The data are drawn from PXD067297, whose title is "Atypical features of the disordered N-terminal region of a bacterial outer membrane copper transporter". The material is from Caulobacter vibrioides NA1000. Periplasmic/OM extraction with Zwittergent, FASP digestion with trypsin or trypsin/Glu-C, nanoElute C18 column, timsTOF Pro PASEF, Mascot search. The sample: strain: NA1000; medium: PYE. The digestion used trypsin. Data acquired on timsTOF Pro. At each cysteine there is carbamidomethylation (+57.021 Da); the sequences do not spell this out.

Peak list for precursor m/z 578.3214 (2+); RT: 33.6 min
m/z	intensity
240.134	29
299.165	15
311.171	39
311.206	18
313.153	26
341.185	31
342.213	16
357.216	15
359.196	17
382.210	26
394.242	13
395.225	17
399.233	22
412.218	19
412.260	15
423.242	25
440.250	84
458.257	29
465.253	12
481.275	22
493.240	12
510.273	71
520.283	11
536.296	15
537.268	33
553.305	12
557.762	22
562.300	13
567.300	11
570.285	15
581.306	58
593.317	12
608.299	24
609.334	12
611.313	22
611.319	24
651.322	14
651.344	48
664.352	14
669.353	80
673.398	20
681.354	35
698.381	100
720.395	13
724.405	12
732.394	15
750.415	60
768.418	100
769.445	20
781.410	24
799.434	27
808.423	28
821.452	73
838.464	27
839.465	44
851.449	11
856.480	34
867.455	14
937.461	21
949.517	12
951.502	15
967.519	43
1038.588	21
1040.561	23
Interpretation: VGTVTPNVAQAV
Estimated probability: 99%
Mass error: -1.1 ppm | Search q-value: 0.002 | Termini: one end was not made by the enzyme | Residues the ladder does not order: V1-V4, P6-N7, A11-V12
Fragment matches: b8 (768.418), y7 (698.381), b5-H2O (440.250), b7 (669.353), b9-H2O (821.452), b8-H2O (750.415), int(PNVAQA) (581.306), b7-H2O (651.344), b9 (839.465), b10 (967.519), int(PNV) (311.171), y7-NH3 (681.354), b3-H2O (240.134), b5 (458.257), y8 (799.434), int(TPN) (313.153), int(PNVA) (382.210), y8-H2O (781.410), int(VTPN) (412.218), b4 (357.216), b10-H2O (949.517)